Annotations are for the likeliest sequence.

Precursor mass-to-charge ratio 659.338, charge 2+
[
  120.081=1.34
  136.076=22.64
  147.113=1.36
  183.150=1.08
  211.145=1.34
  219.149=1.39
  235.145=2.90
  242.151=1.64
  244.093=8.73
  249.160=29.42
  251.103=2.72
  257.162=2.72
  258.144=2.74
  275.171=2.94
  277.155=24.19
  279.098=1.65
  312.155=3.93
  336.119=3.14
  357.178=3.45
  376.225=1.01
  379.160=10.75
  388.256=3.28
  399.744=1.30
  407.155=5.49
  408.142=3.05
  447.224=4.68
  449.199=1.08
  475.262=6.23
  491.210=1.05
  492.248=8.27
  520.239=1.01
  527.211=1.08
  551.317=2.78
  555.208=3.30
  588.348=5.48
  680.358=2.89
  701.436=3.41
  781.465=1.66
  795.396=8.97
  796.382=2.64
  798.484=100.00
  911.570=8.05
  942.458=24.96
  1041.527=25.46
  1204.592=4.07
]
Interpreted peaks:
147.113  y1+
275.171  y2+
388.256  y3+
551.317  y4+
680.358  y5+
795.396  y6+
942.458  y7+
1041.527  y8+
1204.592  y9+
277.155  b2+
376.225  b3+
257.162  y2-H2O+
258.144  y2-NH3+
249.160  a2+
242.151  LQ internal
408.142  DEY internal
491.210  VFDE internal
555.208  FDEY internal
120.081  imm. F
136.076  imm. Y
Suggested sequence: LYVFDEYLQK [0.99]
Molecular formula: C64H92N12O18
Share of listed intensity explained: 47%
Bond coverage: 9 of 9
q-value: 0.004
From protein: Ferritin light chain (Fer2LCH, A0A7E5WUT2)
Measured neutral mass: 1316.661 Da

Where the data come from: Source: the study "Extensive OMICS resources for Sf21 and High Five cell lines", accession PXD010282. Organisms in this study: Spodoptera frugiperda and Trichoplusia ni. Sample details: strain: High Five; material: cells; extract: tryptic peptides, high pH reversed-phase prefractionated; method: MaxQuant Andromeda peak list, HCD FTMS. The sample was digested using trypsin. Where isotope peaks gave a fragment's charge, it was converted to its singly charged m/z.